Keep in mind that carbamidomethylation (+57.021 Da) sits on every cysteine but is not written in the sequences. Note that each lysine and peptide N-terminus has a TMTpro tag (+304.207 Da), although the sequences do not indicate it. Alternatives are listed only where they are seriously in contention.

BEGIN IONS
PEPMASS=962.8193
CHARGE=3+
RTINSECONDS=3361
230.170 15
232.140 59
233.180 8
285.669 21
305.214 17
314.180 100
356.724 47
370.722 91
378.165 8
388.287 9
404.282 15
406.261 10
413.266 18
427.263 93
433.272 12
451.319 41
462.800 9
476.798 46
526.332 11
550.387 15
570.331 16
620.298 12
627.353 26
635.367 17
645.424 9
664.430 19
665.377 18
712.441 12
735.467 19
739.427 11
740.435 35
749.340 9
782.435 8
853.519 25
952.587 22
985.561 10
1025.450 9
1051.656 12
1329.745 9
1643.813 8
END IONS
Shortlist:
- TTQFSCTLGEKFEETTADGR, probability 0.90
Theoretical neutral mass: 2885.4362 Da | Cleavages seen: 8 of 19 | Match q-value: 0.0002 | Protein match: Fatty acid-binding protein 5 (FABP5, Q01469) | Residues: 62-81 | Observed mass: 2885.436 Da
Fragment matches: {"232.14": "y2", "305.21": "whole tag", "635.37": "b3", "620.30": "y6", "406.26": "b1", "1025.45": "y9", "749.34": "y7", "1643.81": "y12", "782.44": "b4"}

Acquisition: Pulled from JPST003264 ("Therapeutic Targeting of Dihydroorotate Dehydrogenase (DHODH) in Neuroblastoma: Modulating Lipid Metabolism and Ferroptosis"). Species: Homo sapiens. Sample conditions: strain: SK-N-BE(2)C; material: cells; medium: DMEM with 10% fetal bovine serum; mixed conditions: Regorafenib vs DMSO vehicle, DHODH shRNA knockdown vs LacZ control; fraction: fraction 7. The digest was prepared with trypsin. Fragmentation by HCD; spectra measured on Orbitrap Fusion Lumos.